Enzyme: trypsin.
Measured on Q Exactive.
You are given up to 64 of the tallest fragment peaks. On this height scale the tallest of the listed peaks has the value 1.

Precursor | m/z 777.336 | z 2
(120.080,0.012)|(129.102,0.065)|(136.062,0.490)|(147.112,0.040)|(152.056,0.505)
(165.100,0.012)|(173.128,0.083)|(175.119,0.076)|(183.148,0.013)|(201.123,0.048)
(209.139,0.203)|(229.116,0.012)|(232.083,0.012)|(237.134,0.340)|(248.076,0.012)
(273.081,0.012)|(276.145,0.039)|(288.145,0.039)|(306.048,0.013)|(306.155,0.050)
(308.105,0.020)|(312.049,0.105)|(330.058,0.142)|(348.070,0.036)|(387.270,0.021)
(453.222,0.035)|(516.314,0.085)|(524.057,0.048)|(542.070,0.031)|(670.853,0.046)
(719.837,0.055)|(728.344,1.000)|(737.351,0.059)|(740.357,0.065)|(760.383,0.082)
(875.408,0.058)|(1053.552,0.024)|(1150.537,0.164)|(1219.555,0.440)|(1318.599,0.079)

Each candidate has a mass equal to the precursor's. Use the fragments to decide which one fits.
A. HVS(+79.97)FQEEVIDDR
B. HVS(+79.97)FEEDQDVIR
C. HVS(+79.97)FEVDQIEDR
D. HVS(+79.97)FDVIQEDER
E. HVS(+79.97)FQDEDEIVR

E = HVS(+79.97)FQDEDEIVR. Ion types: b and y; matched: 4 for A, 4 for B, 3 for C, 3 for D and 7 for E.

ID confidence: 99%
Peak labels: 175.12 -> y1 | 387.27 -> y3 | 516.31 -> y4 | 760.38 -> y6 | 875.41 -> y7 | 1150.54 -> y9 | 237.13 -> b2 | 1219.56 -> y10-H3PO4 | 306.16 -> b3-H3PO4 | 453.22 -> b4-H3PO4 | 209.14 -> a2 | 728.34 -> prec-H3PO4^2 | 120.08 -> imm F